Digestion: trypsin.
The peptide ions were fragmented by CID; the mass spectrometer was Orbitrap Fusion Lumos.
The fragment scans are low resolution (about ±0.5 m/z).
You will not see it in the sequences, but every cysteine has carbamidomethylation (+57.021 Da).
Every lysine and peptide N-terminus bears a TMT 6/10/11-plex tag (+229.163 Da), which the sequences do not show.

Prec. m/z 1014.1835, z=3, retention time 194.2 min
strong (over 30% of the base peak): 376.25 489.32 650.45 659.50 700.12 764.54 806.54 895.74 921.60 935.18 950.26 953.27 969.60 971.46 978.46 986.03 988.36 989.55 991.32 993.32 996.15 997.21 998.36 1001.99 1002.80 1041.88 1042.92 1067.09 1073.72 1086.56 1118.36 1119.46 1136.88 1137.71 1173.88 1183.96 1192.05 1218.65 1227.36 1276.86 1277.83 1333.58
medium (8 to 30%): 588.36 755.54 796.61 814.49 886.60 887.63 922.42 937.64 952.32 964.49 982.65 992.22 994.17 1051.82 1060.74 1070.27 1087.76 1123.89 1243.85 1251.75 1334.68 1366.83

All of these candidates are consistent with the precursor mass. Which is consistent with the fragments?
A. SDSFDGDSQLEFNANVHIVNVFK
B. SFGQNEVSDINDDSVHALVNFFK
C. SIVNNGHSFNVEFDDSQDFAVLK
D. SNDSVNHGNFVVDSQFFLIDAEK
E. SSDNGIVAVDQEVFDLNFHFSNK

C, i.e. SIVNNGHSFNVEFDDSQDFAVLK. Count of matched b and y ions: 3 for A, 4 for B, 22 for C, 3 for D and 4 for E.

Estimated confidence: 99%
Peaks accounted for: {"y1": 376.25, "y2": 489.32, "y3": 588.36, "y4": 659.50, "y5": 806.54, "y6": 921.60, "y8": 1136.88, "y9": 1251.75, "y10": 1366.83, "y15++": 1001.99, "b6": 814.49, "b10++": 650.45, "b11++": 700.12, "b12++": 764.54, "b14++": 895.74, "b15++": 953.27, "b17++": 1060.74, "b18++": 1118.36, "b20++": 1227.36, "b21++": 1276.86, "b22++": 1333.58, "b12-H2O++": 755.54, "b14-H2O++": 886.60, "y6 isotope": 922.42, "y8 isotope": 1137.71}